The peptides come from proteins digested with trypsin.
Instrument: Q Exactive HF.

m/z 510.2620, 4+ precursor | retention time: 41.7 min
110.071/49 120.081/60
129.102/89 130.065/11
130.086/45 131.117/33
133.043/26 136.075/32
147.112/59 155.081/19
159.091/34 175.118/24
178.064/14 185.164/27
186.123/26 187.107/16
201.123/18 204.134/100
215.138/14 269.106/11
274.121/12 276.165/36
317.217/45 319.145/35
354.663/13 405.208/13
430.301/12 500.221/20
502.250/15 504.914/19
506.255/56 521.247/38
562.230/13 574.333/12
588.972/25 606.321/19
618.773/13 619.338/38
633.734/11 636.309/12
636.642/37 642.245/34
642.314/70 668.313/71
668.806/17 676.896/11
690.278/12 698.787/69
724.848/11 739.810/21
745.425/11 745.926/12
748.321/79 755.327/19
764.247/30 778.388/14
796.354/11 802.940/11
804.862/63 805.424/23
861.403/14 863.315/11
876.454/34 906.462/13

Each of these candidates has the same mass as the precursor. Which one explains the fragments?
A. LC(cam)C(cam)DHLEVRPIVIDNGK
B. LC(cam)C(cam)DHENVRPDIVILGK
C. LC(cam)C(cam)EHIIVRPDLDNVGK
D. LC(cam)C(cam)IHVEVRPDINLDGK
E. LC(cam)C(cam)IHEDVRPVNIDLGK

Answer B: LC(cam)C(cam)DHENVRPDIVILGK. Matched b and y fragment ions: 8 for A, 14 for B, 6 for C, 6 for D and 8 for E.

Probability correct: 0.99
Fragment annotation: 110.071 [imm. H] | 129.102 [y1-H2O] | 130.086 [y1-NH3] | 133.043 [imm. C(cam)] | 147.112 [y1] | 186.123 [y2-H2O] | 187.107 [y2-NH3] | 204.134 [y2] | 274.121 [b2] | 317.217 [y3] | 430.301 [y4] | 588.972 [y15^3] | 642.314 [y16^3] | 676.896 [y12^2] | 690.278 [b11-NH3^2] | 698.787 [b11^2] | 745.425 [y13^2] | 745.926 [y13^2 13C] | 755.327 [b12^2] | 796.354 [b13-NH3^2] | 802.940 [y14^2] | 804.862 [b13^2] | 861.403 [b14^2]
Probable co-eluting peptide: QANGFHAWLTETR, charge 3, m/z 510.92; its peaks: 175.118 [y1] | 276.165 [y2] | 405.208 [y3] | 506.255 [y4] | 619.338 [y5] | 876.454 [y7]